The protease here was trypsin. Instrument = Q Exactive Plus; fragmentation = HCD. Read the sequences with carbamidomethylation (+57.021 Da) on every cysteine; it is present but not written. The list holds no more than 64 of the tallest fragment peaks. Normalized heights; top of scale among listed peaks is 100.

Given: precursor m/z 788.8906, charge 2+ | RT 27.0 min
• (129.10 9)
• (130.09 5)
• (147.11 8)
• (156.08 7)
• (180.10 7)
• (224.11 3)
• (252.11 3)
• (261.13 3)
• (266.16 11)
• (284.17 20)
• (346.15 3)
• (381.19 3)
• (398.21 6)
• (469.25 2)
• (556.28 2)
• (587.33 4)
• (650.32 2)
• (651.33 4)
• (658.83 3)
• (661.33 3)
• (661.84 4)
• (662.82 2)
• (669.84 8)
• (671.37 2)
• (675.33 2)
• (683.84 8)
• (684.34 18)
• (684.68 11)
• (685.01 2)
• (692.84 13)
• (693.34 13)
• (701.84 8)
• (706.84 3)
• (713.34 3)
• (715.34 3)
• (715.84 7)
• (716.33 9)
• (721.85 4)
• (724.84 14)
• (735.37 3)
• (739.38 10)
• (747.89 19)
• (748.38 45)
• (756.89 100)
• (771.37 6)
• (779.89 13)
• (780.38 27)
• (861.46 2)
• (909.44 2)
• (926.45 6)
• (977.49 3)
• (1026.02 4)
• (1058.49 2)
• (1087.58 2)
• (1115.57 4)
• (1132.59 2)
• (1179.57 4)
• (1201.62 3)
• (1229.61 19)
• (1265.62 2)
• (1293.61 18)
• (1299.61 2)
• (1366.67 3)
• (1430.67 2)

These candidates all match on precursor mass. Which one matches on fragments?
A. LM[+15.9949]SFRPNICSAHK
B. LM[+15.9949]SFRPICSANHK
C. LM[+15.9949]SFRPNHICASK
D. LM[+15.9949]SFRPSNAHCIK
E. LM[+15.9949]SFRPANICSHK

B, sequence LM[+15.9949]SFRPICSANHK.

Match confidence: 0.99
Fragment annotation: 129.10 -> y1-H2O, 130.09 -> y1-NH3, 147.11 -> y1, 261.13 -> b2, 266.16 -> y2-H2O, 284.17 -> y2, 381.19 -> y3-NH3, 398.21 -> y3, 469.25 -> y4, 556.28 -> y5, 587.33 -> b5-CH4SO, 650.32 -> y11-NH3++, 651.33 -> b5, 658.83 -> y11++, 706.84 -> b12-H2O++, 715.84 -> b12++, 748.38 -> b6, 756.89 -> p-CH4SO++, 779.89 -> p-H2O++, 780.38 -> p-NH3++, 861.46 -> b7, 926.45 -> y8, 1115.57 -> b10-CH4SO, 1179.57 -> b10, 1229.61 -> y10, 1293.61 -> b11, 1366.67 -> b12-CH4SO, 1430.67 -> b12